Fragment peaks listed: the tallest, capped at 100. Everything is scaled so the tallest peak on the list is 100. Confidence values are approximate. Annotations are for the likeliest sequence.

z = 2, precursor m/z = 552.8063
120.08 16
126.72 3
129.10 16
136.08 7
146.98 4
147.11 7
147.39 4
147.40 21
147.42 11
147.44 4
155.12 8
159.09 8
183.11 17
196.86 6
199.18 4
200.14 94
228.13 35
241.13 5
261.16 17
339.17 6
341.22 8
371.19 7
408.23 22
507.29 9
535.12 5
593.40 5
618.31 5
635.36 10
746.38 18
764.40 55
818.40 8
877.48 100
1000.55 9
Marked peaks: {"y7": 877.48, "a2": 200.14, "y6": 764.40, "b2": 228.13, "y3": 408.23, "y6-H2O": 746.38, "y2": 261.16, "y1-H2O": 129.10, "Imm-F": 120.08, "y5": 635.36, "y4": 507.29, "b3": 341.22, "y1": 147.11, "internal-IEQ": 371.19}
Peptide: NLIEQVFNK
How sure: very strong
PTMs: none
Elemental formula: C50H81N13O15
Monoisotopic mass: 1103.5975 Da
Precursor mass error: +0.5 ppm
Explained intensity: 74%
Cleavages seen: 7 of 8
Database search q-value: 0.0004
Stretches of unproven order: N1-L2

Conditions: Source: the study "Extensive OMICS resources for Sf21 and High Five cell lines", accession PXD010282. The study covers Spodoptera frugiperda and Trichoplusia ni. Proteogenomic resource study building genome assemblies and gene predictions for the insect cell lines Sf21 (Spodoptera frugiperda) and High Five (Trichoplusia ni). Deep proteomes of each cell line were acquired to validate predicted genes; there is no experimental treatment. Experimental condition: strain: High Five; material: cells; extract: tryptic peptides, high pH reversed-phase prefractionated; method: MaxQuant Andromeda peak list, HCD FTMS. Protein cleavage by trypsin. Charge deconvolution was applied to those fragments whose charge was readable.